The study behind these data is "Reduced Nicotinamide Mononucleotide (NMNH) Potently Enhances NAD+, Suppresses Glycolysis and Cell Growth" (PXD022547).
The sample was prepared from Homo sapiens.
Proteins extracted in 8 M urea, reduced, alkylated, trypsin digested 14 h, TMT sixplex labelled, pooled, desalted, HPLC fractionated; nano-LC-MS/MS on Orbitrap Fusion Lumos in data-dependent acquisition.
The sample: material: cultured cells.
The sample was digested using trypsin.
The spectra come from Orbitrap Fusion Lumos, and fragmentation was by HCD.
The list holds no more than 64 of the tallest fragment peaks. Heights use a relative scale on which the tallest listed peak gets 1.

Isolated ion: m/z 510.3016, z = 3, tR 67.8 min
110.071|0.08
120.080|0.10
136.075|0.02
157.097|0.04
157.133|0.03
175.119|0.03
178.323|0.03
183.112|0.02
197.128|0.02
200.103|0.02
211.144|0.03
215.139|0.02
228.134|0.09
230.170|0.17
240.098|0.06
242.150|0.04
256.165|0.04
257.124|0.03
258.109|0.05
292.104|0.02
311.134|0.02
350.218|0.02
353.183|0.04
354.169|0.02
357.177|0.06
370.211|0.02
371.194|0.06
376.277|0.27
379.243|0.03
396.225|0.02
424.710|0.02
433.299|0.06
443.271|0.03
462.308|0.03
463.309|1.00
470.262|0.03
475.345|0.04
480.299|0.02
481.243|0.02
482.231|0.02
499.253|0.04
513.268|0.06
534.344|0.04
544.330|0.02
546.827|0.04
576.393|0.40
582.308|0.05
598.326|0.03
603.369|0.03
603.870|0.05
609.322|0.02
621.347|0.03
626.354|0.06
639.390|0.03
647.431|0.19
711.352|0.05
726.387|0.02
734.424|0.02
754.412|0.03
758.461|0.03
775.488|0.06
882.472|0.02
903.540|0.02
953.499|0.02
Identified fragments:
- 463.309: y2
- 576.393: y3
- 376.277: y1
- 647.431: y4
- 230.170: whole tag
- 228.134: int(VQ)
- 357.177: int(VQE)
- 775.488: y5
- 513.268: b5
- 240.098: int(QE-H2O)
- 371.194: int(QEL)
- 626.354: b6
- 258.109: int(QE)
- 256.165: b3
- 353.183: int(QEL-H2O)
- 157.097: b2
- 242.150: int(LQ)
- 499.253: int(QELQ)
- 758.461: y5-NH3
- 470.262: int(VQEL)
- 443.271: y6-H2O++
- 257.124: int(QQ)
- 754.412: b7
- 379.243: y5-H2O++
- 370.211: int(LQQ)
- 609.322: b6-NH3
- 903.540: y6
- 200.103: int(QA)
- 882.472: b8
- 953.499: b9
Candidate sequences:
#1 GVVQELQQAISK(+229.16) 99%
Modifications: a TMT 6/10/11-plex tag on K12
Molecular formula: C64[13C]4H118N17[15N]O21
Calculated mass: 1527.8823 Da
Error: +0.4 ppm
Share of listed intensity explained: 73%
Cleavages seen: 9 of 11
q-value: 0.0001
From protein: Elongation factor 1-delta (EEF1D, P29692)
Protein positions: 96-107
Observed mass: 1527.883 Da
Order not shown by the fragments: G1-V2, Q4-E5